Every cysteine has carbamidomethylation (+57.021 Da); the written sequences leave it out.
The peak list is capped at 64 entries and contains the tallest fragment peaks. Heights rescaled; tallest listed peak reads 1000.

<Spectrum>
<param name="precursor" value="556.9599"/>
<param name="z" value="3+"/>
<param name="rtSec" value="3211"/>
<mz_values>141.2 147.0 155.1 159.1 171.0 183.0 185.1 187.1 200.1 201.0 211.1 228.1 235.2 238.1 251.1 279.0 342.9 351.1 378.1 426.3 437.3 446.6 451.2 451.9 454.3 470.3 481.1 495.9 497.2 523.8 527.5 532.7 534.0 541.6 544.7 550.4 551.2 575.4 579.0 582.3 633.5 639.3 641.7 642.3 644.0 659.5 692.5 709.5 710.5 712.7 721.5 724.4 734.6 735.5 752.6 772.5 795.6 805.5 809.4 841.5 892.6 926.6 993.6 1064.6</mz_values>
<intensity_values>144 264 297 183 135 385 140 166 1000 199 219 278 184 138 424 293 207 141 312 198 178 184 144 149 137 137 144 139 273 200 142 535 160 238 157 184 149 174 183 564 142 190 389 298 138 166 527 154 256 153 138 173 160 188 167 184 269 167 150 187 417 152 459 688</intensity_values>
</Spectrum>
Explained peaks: 155.1 y(1); 200.1 a(2); 228.1 b(2); 238.1 y(2)-H2O; 426.3 y(4); 497.2 y(9)^2; 532.7 y(10)^2; 582.3 y(11)^2; 692.5 y(6); 721.5 y(13)^2; 805.5 y(7); 892.6 y(8); 993.6 y(9); 1064.6 y(10)
Match: NLDYVATSIHEAVTK[Label:13C(6)15N(2)]
Confidence: 99%
Modified residues: a heavy SILAC label on K15; Monoisotopic mass: 1667.8610 Da; Precursor error: -1.9 ppm; Explained intensity: 37%; Bond coverage: 9 of 14; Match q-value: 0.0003; Protein's organism: Homo sapiens; Measured neutral mass: 1667.858 Da; Residues the ladder does not order: N1-L2, D3-Y4, H10-E11, A12-T14

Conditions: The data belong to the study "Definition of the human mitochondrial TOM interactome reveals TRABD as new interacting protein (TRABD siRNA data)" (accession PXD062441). This one is from Homo sapiens. The sample: strain: HEK293 Flp-In T-REx; material: whole cell lysate; medium: SILAC DMEM high glucose with 10% dialyzed FBS; time: 72 h after siRNA transfection; silac mix: TRABD siRNA versus non-targeting siRNA. Digestion enzyme: trypsin. Spectra from Orbitrap Ascend, fragmentation method HCD. Fragment masses are of low resolution, good to about 0.5 m/z.